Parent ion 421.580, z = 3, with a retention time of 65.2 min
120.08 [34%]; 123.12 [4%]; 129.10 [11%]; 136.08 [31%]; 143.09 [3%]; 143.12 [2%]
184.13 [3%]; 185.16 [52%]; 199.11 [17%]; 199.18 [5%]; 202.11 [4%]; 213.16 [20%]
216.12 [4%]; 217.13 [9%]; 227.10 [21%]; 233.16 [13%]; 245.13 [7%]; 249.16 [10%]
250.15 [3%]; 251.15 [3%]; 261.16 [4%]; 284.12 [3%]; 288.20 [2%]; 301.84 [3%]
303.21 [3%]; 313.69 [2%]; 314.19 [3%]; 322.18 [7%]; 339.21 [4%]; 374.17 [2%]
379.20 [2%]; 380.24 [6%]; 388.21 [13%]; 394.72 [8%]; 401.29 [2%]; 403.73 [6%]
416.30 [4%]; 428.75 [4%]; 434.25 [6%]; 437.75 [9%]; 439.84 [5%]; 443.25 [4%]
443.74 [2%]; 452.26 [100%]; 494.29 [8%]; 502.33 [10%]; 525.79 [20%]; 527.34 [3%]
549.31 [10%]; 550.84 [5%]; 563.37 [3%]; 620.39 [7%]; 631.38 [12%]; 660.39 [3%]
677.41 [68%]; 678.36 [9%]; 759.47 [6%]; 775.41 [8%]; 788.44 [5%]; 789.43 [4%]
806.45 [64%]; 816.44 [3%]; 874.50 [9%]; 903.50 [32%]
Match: VLFPEGGFLRK (confidence 0.99)
Elemental formula: C61H95N15O14 | Share of listed intensity explained: 71% | From protein: Acyl-CoA:lysophosphatidylglycerol acyltransferase 1 (LPGAT1, Q92604) | Residues: 180-190 | Taxon: Homo sapiens | Order not shown by the fragments: V1-L2, R10-K11
Fragment assignments:
120.08 [34%] Imm-F; 123.12 [4%] none; 129.10 [11%] y1-H2O; 136.08 [31%] none; 143.09 [3%] none; 143.12 [2%] none
184.13 [3%] none; 185.16 [52%] a2; 199.11 [17%] int(PE-CO); 199.18 [5%] none; 202.11 [4%] none; 213.16 [20%] b2
216.12 [4%] none; 217.13 [9%] int(FP-CO); 227.10 [21%] int(PE); 233.16 [13%] int(LF-CO); 245.13 [7%] int(FP); 249.16 [10%] none
250.15 [3%] none; 251.15 [3%] none; 261.16 [4%] int(LF); 284.12 [3%] int(PEG); 288.20 [2%] none; 301.84 [3%] y8³⁺
303.21 [3%] y2; 313.69 [2%] none; 314.19 [3%] none; 322.18 [7%] none; 339.21 [4%] y6²⁺; 374.17 [2%] int(FPE)
379.20 [2%] none; 380.24 [6%] none; 388.21 [13%] none; 394.72 [8%] y7-H2O²⁺; 401.29 [2%] none; 403.73 [6%] y7²⁺
416.30 [4%] y3; 428.75 [4%] none; 434.25 [6%] none; 437.75 [9%] none; 439.84 [5%] none; 443.25 [4%] y8-H2O²⁺
443.74 [2%] y8-NH3²⁺; 452.26 [100%] y8²⁺; 494.29 [8%] none; 502.33 [10%] none; 525.79 [20%] y9²⁺; 527.34 [3%] none
549.31 [10%] none; 550.84 [5%] none; 563.37 [3%] y4; 620.39 [7%] y5; 631.38 [12%] none; 660.39 [3%] y6-NH3
677.41 [68%] y6; 678.36 [9%] none; 759.47 [6%] none; 775.41 [8%] none; 788.44 [5%] y7-H2O; 789.43 [4%] y7-NH3
806.45 [64%] y7; 816.44 [3%] none; 874.50 [9%] none; 903.50 [32%] y8

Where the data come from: The origin of the sample is Homo sapiens. Experimental condition: extract: HLA-I bound peptides (immunoprecipitation). No digest: the peptides were measured without adding a protease. Precursors were fragmented using HCD; instrument: Orbitrap Fusion Lumos.